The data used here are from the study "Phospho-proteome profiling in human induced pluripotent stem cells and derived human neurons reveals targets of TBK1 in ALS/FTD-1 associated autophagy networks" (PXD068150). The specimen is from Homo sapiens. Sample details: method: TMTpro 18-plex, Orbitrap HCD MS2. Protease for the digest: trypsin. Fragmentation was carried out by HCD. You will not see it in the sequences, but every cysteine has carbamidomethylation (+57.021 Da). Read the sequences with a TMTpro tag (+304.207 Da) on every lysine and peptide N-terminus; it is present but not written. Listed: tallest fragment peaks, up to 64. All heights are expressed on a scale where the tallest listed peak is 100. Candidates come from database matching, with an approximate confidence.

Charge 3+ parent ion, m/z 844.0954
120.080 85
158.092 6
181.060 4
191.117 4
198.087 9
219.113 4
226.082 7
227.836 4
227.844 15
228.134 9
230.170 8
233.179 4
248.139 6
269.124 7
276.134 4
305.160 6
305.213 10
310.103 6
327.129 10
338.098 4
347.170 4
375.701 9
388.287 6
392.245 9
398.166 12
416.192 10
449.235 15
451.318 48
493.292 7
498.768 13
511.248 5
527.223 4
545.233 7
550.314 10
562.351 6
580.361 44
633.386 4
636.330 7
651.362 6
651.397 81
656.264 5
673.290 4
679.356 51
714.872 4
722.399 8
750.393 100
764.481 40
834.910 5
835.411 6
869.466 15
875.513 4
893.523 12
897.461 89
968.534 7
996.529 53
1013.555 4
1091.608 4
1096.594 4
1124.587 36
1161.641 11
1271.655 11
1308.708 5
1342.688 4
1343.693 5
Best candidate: STGEAFVQFAS[Phospho]QEIAEK
Match probability: 0.99
PTMs: phosphorylation on S11
Monoisotopic mass: 2529.2649 Da
Bonds covered: 15 of 16
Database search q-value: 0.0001
Precursor neutral mass: 2529.264 Da
Marked peaks: {"y(1)": 451.318, "y(2)": 580.361, "y(3)": 651.397, "y(4)": 764.481, "y(5)": 893.523, "b(1)": 392.245, "b(2)": 493.292, "b(3)": 550.314, "b(4)": 679.356, "b(5)": 750.393, "b(6)": 897.461, "b(7)": 996.529, "b(8)": 1124.587, "b(9)": 1271.655, "b(10)": 1342.688, "y(2)-H2O": 562.351, "y(3)-H2O": 633.386, "y(5)-H2O": 875.513, "y(8)-H3PO4": 1161.641, "y(9)-H3PO4": 1308.708, "a(4)": 651.362, "a(5)": 722.399, "a(6)": 869.466, "a(7)": 968.534, "a(8)": 1096.594, "internal AF-CO": 191.117, "internal AF": 219.113, "internal VQ": 228.134, "internal QF-CO": 248.139, "internal QF": 276.134, "internal QFA": 347.170, "imm(F)": 120.080, "intact tag": 305.213, "b(10) 13C": 1343.693}